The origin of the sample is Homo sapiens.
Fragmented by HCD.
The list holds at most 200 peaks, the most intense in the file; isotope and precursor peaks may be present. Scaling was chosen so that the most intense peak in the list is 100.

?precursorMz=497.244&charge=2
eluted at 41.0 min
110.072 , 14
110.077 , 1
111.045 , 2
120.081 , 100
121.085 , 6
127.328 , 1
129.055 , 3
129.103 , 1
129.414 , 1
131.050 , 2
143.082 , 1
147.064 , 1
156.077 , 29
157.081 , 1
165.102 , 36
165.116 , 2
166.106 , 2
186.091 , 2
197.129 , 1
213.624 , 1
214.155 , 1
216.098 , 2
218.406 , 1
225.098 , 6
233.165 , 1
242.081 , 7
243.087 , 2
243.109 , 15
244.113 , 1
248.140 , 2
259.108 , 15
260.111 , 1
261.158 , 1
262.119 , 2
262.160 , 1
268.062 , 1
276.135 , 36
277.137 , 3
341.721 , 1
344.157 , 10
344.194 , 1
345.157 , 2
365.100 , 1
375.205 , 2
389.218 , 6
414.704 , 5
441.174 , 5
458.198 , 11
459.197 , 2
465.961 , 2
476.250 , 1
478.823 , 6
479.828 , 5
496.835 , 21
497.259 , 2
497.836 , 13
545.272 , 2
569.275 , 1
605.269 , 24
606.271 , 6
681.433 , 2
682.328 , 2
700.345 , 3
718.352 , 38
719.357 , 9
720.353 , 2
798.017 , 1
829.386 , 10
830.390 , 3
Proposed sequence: FQLFNTSH
Match probability: 99%
Chemical formula: C46H64N12O13
Share of listed intensity explained: 74%
Cleavages seen: 6 of 7
From protein: Storkhead-box protein 1 (STOX1, Q6ZVD7)
Organism: Homo sapiens
Observed mass: 992.473 Da
Residues the ladder does not order: F1-Q2
Marked peaks:
* 110.07 = imm. H
* 120.08 = imm. F
* 121.09 = imm. F iso1
* 156.08 = y1
* 157.08 = y1 iso1
* 216.10 = int(NT)
* 225.10 = y2-H2O
* 233.17 = int(LF-CO)
* 243.11 = y2
* 244.11 = y2 iso1
* 248.14 = a2
* 259.11 = b2-NH3
* 260.11 = b2-NH3 iso1
* 261.16 = int(LF)
* 262.12 = int(FN)
* 276.14 = b2
* 277.14 = b2 iso1
* 344.16 = y3
* 345.16 = y3 iso1
* 375.21 = int(LFN)
* 389.22 = b3
* 414.70 = y7-H2O++
* 441.17 = y4-NH3
* 458.20 = y4
* 459.20 = y4 iso1
* 476.25 = int(LFNT)
* 605.27 = y5
* 606.27 = y5 iso1
* 700.35 = y6-H2O
* 718.35 = y6
* 719.36 = y6 iso1
* 829.39 = y7-NH3
* 830.39 = y7-NH3 iso1